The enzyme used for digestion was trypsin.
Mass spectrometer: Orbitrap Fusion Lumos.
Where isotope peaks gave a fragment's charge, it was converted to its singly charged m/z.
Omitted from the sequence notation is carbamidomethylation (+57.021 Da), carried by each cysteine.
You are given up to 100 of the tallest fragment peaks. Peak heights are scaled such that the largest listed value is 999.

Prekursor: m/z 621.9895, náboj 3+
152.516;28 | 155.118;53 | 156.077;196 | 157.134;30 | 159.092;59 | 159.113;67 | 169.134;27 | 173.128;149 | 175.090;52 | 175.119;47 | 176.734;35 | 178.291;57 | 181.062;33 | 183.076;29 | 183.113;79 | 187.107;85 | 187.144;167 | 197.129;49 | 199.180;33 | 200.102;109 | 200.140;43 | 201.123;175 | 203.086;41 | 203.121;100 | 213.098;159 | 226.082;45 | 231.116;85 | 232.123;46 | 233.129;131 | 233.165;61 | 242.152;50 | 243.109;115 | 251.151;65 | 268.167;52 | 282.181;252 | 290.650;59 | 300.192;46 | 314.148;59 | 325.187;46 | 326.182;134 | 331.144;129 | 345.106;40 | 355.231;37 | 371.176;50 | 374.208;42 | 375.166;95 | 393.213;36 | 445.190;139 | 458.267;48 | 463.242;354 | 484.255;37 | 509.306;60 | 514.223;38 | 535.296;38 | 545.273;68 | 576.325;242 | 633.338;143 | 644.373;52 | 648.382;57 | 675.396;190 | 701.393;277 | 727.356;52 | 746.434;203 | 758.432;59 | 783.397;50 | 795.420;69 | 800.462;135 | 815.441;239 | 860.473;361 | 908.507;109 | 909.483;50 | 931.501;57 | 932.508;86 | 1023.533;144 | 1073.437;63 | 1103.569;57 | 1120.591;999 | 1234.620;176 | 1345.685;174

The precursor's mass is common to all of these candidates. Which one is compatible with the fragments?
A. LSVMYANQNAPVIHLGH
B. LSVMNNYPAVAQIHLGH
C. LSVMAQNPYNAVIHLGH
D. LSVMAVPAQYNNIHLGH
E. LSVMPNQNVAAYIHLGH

LSVMAQNPYNAVIHLGH, option C. Series b and y, matched ions: 9 for A, 9 for B, 13 for C, 8 for D and 8 for E.

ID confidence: 0.99
Ions assigned:
* 1120.591 = y10+
* 860.473 = y8+
* 463.242 = y4+
* 282.181 = b3-H2O+
* 576.325 = y5+
* 746.434 = y7+
* 156.077 = y1+
* 675.396 = y6+
* 201.123 = b2+
* 213.098 = y2+
* 173.128 = a2+
* 1023.533 = y9+
* 445.190 = MAQN internal
* 326.182 = y3+
* 331.144 = MAQ internal
* 243.109 = QN internal
* 200.102 = AQ internal
* 203.121 = VM-CO internal
* 375.166 = NPY internal
* 187.107 = SV internal
* 231.116 = VM internal
* 183.113 = b2-H2O+
* 545.273 = PYNAV internal
* 159.113 = SV-CO internal
* 251.151 = IH internal
* 314.148 = AQN internal
* 1103.569 = y10-NH3+
* 175.090 = MA-CO internal
* 300.192 = b3+
* 232.123 = y4++
* 203.086 = MA internal
* 484.255 = b5-H2O+